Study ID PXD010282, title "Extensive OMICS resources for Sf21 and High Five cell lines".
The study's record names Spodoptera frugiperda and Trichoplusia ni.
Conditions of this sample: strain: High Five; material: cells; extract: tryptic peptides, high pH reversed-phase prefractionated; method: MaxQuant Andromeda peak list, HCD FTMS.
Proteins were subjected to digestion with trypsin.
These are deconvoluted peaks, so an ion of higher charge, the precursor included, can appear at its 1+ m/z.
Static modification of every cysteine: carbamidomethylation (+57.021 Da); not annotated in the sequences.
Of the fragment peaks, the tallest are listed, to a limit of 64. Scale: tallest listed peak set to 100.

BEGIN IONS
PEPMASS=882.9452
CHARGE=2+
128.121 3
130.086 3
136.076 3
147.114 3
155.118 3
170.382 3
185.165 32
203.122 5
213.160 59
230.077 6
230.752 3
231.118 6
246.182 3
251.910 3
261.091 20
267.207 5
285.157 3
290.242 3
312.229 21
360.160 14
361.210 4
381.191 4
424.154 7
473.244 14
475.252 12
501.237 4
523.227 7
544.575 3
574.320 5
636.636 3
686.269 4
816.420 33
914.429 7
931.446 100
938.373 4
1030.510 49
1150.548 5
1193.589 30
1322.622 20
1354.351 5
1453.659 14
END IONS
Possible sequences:
1. VLVMEYVN(+0.98)GGQVNDVK (confidence 99%)
PTMs: deamidation on N8; Chemical formula: C77H125N19O26S; Theoretical neutral mass: 1763.8764 Da; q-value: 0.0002; From protein: Uncharacterized aarF domain-containing protein kinase 1 (LOC113497928, A0A7E5VYX2); Position in protein: 265-280; Observed mass: 1763.876 Da
Assigned peaks: y1-NH3 (130.086); imm Y (136.076); y1 (147.114); a2 (185.165); internal VM-CO (203.122); b2 (213.160); internal ND (230.077); internal VM (231.118); y2 (246.182); internal ME (261.091); internal GQV (285.157); b3 (312.229); internal VME (360.160); y3 (361.210); internal MEY (424.154); internal LVME (473.244); y4 (475.252); internal VMEY (523.227); y5 (574.320); y8 (816.420); y9-NH3 (914.429); y9 (931.446); y10 (1030.510); y11 (1193.589); y12 (1322.622); y13 (1453.659)